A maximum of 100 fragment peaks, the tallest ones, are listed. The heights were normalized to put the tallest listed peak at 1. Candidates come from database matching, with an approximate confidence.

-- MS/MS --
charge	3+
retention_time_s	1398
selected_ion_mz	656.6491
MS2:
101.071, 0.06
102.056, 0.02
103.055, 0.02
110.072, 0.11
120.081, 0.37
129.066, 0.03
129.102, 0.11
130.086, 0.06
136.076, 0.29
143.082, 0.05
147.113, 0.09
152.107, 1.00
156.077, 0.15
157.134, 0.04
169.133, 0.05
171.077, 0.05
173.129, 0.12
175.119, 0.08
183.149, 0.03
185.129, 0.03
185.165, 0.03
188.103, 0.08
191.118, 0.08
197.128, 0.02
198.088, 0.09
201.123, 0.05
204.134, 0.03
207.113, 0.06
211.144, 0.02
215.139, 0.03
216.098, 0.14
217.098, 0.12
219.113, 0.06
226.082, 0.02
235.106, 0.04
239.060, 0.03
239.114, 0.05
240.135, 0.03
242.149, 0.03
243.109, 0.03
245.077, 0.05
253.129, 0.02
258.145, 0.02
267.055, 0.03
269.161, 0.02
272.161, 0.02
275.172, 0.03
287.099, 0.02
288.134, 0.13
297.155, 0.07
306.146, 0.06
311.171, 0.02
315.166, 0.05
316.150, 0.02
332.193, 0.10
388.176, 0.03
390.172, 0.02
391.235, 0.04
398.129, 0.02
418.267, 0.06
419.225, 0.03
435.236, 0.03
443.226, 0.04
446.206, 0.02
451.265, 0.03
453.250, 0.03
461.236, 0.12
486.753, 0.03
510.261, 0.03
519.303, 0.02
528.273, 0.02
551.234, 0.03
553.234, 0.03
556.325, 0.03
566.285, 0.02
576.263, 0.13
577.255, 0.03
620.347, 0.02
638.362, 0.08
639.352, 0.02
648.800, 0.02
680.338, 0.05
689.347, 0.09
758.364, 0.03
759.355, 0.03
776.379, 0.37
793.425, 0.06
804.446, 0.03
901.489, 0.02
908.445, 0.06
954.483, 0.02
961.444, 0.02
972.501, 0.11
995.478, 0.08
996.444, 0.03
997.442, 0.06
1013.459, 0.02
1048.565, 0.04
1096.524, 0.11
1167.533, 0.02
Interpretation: FSAIQNDGYK[+68.0262]SLDEGQK
Conf.: 90%
Modified residues: crotonylation on K10; Molecular formula: C86H130N22O31; Explained intensity: 41%; Backbone bonds with an ion: 11 of 16; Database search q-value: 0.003; Organism: Escherichia coli; Observed mass: 1966.925 Da; Termini: one end was not made by the enzyme
Matched peaks:
147.113: y(1)
275.172: y(2)
332.193: y(3)
461.236: y(4)
576.263: y(5)
689.347: y(6)
776.379: y(7)
972.501: y(8)
486.753: y(8)²⁺
235.106: b(2)
306.146: b(3)
419.225: b(4)
996.444: b(9)
129.102: y(1)-H2O
130.086: y(1)-NH3
258.145: y(2)-NH3
315.166: y(3)-NH3
443.226: y(4)-H2O
758.364: y(7)-H2O
759.355: y(7)-NH3
954.483: y(8)-H2O
217.098: b(2)-H2O
288.134: b(3)-H2O
207.113: a(2)
391.235: a(4)
272.161: int. SAI
287.099: int. NDG
316.150: int. SLD
101.071: Imm-Q
102.056: Imm-E
120.081: Imm-F
136.076: Imm-Y

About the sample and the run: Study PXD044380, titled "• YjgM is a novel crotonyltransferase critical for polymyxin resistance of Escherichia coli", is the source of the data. Sample organism: Escherichia coli. Sample conditions: material: whole-cell protein; genotype: wild type; extract: crotonyl-lysine peptide enrichment. Proteins were digested with trypsin. Instrument: Q Exactive, HCD.